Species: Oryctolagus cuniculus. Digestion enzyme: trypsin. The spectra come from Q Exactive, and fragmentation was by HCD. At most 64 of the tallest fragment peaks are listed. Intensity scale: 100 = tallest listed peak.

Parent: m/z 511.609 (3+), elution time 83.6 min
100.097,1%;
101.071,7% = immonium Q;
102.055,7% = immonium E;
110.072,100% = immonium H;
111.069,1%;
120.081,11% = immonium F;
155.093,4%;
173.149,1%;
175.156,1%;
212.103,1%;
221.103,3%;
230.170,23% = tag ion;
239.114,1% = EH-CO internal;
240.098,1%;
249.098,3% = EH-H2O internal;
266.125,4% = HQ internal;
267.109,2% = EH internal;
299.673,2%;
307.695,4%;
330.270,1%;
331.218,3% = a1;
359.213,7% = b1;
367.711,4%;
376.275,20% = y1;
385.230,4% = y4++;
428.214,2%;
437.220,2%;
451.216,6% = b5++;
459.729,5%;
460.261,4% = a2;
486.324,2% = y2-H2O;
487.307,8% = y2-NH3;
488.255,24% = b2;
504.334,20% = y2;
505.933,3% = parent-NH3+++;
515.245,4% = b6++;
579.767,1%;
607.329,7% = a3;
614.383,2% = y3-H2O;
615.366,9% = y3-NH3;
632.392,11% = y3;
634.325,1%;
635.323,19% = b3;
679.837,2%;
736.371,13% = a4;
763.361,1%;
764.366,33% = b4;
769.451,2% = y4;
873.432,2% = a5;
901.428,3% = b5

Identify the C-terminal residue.
That is lysine (K).

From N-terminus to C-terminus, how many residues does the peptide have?
8 residues long.

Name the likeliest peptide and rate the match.
#1 [TMT6plex]-EEFEHQQK[TMT6plex] | 0.99

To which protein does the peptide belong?
CXADR-like membrane protein (HSPA8, A0A5F9C6Y7), residues 861 to 868.

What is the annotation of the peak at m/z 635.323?
For m/z 635.323, the assignment is b3: the first 3 residues (EEF), charge 1+.

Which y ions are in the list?
y1, y2, y3 and y4.

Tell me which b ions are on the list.
b1, b2, b3, b4, b5 and b6.